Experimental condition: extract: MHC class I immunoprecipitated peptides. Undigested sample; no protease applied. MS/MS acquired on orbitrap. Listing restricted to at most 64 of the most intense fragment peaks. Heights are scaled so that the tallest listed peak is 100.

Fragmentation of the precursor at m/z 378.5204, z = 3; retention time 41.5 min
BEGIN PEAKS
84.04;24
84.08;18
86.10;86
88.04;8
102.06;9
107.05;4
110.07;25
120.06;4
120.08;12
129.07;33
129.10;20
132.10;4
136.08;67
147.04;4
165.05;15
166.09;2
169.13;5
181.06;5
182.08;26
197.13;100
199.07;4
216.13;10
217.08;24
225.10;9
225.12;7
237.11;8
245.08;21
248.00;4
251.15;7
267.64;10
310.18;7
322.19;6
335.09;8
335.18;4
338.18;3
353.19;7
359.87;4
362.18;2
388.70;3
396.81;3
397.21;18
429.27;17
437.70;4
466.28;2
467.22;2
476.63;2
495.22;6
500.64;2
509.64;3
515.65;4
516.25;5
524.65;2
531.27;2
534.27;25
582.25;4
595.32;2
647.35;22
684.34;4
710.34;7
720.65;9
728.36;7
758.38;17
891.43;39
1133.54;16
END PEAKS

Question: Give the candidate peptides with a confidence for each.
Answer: EIDEIHSKY 0.99

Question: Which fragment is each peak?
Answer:
| m/z | ion |
|---|---|
| 86.10 | L/I immonium |
| 136.08 | Y immonium |
| 891.43 | y7 |
| 182.08 | y1 |
| 110.07 | H immonium |
| 534.27 | y4 |
| 217.08 | int DE-CO |
| 647.35 | y5 |
| 245.08 | int DE |
| 84.08 | K-NH3 immonium |
| 397.21 | y3 |
| 758.38 | y6-H2O |
| 216.13 | int SK |
| 267.64 | y4++ |
| 225.10 | int HS |
| 102.06 | a1 |
| 88.04 | D immonium |
| 353.19 | int HSK |
| 251.15 | int IH |
| 310.18 | y2 |
| 225.12 | b2-H2O |
| 495.22 | int DEIH |
| 516.25 | y4-H2O |
| 335.18 | int HSK-H2O |
| 437.70 | y7-NH3++ |
| 338.18 | int IHS |
| 388.70 | y6++ |
| 466.28 | int IHSK |
| 467.22 | int EIHS |

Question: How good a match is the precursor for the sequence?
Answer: Expected m/z 378.5206; deviation -0.6 ppm.